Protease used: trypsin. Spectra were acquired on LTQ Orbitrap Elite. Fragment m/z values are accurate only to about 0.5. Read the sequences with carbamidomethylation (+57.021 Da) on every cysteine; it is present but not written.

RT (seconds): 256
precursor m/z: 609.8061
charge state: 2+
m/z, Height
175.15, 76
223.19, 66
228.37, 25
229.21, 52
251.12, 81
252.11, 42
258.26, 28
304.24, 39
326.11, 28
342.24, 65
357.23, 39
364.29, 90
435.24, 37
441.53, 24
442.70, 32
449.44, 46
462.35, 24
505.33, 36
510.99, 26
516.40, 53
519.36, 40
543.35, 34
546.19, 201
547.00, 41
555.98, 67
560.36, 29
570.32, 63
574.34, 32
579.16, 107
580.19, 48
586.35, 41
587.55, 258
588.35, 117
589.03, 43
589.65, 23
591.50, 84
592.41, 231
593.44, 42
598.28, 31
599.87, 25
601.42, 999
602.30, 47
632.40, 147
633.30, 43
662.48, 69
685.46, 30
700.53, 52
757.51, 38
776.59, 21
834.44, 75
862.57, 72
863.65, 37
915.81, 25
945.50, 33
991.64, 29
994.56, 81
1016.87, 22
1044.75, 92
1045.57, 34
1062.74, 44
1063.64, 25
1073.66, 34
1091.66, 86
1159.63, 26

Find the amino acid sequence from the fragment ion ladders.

Taking the precursor at m/z 609.8061 with its charge of 2+, we get a neutral mass of 1217.598 Da.

y ladder (C-terminus first), start = water + proton (19.018):
y1 175.15: +156.13 = R
y2 304.24: +129.09 = E
y4 462.35: +158.11 = a gap that may be A + S, or G + T (this step gives no order)
y5 519.36: +57.01 = G
y6 632.40: +113.04 = L/I
y8 862.57: +230.17 = a gap that may be D + D, or E + T, or M + V (this step gives no order)
y9 991.64: +129.07 = E
y10 1062.74: +71.10 = A
From: last y ion; to: whole peptide (MH+); difference: 155.86 = R

b series | from N-terminus | start H+ (1.007):
b2 228.37: +227.36 = a gap that may be A + R, or K/Q + V, or L/I + N (this step gives no order)
b3 357.23: +128.86 = E
b5 587.55: +230.32 = a gap that may be D + D, or E + T, or M + V (this step gives no order)
b6 700.53: +112.98 = L/I
b7 757.51: +56.98 = G
b? 1044.75: +287.24 = a gap that may be M + R, or T + W (this step gives no order)
Delta (MH+ - H2O - last b): 155.84 = R

Partial sequence: RAE[gap 230.32]LG[gap 158.11]ER. L stands for leucine or isoleucine, which have the same mass.

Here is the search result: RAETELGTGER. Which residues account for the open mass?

The gap of 230.32 is TE, calculated 230.090.
The gap of 158.11 is TG, calculated 158.069.
The whole peptide comes to 1217.600 Da, against 1217.598 measured.

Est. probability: 99%
Peak labels: 175.15 = y1; 228.37 = b2; 304.24 = y2; 357.23 = b3; 462.35 = y4; 519.36 = y5; 570.32 = b5-17; 587.55 = b5; 588.35 = b5 iso1; 632.40 = y6; 633.30 = y6 iso1; 700.53 = b6; 757.51 = b7; 862.57 = y8; 863.65 = y8 iso1; 991.64 = y9; 1044.75 = b10; 1062.74 = y10; 1063.64 = y10 iso1